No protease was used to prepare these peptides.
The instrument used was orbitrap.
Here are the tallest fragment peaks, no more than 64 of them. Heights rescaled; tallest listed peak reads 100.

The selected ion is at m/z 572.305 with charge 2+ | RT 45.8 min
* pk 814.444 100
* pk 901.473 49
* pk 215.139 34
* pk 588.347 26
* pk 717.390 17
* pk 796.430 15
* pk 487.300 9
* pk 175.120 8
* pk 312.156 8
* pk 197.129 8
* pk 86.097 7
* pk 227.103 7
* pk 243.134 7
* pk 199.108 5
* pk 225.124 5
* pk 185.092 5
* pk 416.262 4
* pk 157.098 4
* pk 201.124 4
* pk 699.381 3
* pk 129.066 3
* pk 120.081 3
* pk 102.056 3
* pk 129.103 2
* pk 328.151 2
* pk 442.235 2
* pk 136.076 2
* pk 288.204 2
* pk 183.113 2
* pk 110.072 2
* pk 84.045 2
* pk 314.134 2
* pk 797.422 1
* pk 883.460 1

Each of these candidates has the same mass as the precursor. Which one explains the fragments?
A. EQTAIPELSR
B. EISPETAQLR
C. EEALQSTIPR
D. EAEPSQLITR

The answer is B.

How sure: 0.99
Annotated peaks: 84.045: imm E-18; 86.097: imm L/I; 102.056: a1; 157.098: SP-28 internal; 175.120: y1; 183.113: IS-18 internal; 185.092: SP internal; 199.108: PE-28 internal; 201.124: IS internal; 215.139: a2; 225.124: b2-18; 227.103: PE internal; 243.134: b2; 288.204: y2; 312.156: b3-18; 314.134: SPE internal; 328.151: PET internal; 416.262: y3; 442.235: y8-18(2+); 487.300: y4; 588.347: y5; 699.381: y6-18; 717.390: y6; 796.430: y7-18; 797.422: y7-17; 814.444: y7; 883.460: y8-18; 901.473: y8